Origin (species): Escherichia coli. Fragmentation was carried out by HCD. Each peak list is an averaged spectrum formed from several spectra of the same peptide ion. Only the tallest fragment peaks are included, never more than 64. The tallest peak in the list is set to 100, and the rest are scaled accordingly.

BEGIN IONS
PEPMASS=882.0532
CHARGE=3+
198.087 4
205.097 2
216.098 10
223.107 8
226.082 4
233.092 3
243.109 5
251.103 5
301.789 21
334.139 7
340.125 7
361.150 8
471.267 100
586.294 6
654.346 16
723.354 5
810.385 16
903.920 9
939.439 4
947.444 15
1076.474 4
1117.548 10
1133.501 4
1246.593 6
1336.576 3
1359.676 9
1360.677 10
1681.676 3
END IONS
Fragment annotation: y4+ = 471.27; y5+ = 586.29; y6+ = 723.35; y7+ = 810.39; y8+ = 947.44; y10+ = 1117.55; y11+ = 1246.59; y12+ = 1359.68; y16++ = 903.92; y17++ = 939.44; y20++ = 1076.47; y21++ = 1133.50; b2+ = 251.10; b2-H2O+ = 233.09; b3-H2O+ = 361.15; a2+ = 223.11; internal SQ-H2O = 198.09; internal SQ = 216.10; internal QN = 243.11; internal SHD = 340.13; y12+ isotope = 1360.68
What it could be:
1. YSQNGGC[Carbamidomethyl]AGC[Carbamidomethyl]MVLEGIHSHDPQAR	99%
Chemical formula: C107H166N36O37S3; Matched intensity: 82%; Backbone bonds with an ion: 13 of 23; Protein: HTH-type transcriptional repressor BdcR (bdcR, P39334); Position in protein: 104-127; Protein's organism: Escherichia coli; Residues the ladder does not order: Y1-S2, G5-C7, G9-V12, G15-I16, P21-R24